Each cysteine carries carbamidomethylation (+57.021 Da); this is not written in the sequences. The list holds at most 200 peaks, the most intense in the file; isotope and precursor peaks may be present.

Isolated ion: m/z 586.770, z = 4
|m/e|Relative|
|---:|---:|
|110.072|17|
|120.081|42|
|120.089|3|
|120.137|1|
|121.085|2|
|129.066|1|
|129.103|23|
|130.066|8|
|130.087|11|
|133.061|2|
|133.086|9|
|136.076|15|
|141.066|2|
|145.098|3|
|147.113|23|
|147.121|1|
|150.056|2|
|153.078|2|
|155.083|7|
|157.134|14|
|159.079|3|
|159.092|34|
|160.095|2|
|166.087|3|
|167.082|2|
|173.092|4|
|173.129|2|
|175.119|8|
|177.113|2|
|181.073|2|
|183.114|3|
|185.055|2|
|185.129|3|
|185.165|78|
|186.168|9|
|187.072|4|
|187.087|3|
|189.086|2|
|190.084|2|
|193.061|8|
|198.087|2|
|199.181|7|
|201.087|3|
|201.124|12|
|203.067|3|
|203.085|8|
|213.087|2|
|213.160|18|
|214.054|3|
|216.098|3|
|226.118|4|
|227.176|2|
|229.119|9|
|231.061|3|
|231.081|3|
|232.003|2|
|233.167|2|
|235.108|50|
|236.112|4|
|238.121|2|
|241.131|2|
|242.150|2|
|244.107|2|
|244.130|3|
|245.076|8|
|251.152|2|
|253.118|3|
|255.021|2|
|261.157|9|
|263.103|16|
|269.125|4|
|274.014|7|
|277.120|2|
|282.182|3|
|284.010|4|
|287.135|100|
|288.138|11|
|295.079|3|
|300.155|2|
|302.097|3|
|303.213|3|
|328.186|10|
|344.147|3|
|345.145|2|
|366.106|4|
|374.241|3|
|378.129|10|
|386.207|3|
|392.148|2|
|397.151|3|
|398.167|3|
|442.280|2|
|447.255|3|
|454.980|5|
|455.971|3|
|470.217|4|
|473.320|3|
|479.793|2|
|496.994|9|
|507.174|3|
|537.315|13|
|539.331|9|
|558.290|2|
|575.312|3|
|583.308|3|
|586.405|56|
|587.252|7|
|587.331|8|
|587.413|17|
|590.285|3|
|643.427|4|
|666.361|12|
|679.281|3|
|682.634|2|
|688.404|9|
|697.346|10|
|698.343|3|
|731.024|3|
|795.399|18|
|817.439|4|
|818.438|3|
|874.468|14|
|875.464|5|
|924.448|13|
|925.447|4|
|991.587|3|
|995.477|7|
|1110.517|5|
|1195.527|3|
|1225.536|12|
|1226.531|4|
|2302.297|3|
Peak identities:
147.113	y1 +K
303.213	y2 +R
537.315	y4 +SF
666.361	y5 +E
795.399	y6 +E
924.448	y7 +E
995.477	y8 +A
1110.517	y9 +D
1225.536	y10 +D
213.160	b2 +VI
328.186	b3 +D
590.285	b5 +FD
129.103	y1-18
130.087	y1-17
185.165	a2
300.155	internal ALD
302.097	internal DDA
344.147	internal LDD
378.129	internal DFD
392.148	internal FDE
507.174	internal DFDE
120.081	immonium F
121.085	immonium F M+1
186.168	a2 M+1
925.447	y7 M+1
1226.531	y10 M+1
Top candidate: VIDFDEN(+0.98)TALDDAEEESFRK (prob. 0.75) or VIDFDENTALDDAEEESFRK as its M+1 isotope (prob. 0.20)
Deamidation and a 13C precursor both add about 1 Da.
From protein: Reticulocalbin-2 (RCN2, Q14257)
Location: 130-149
Organism: Homo sapiens

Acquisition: The biological material was derived from Homo sapiens. Experimental condition: strain: HEK293T; material: cells; method: Q Exactive, data-dependent MS/MS. The proteins underwent trypsin digestion. The spectra were recorded with HCD fragmentation.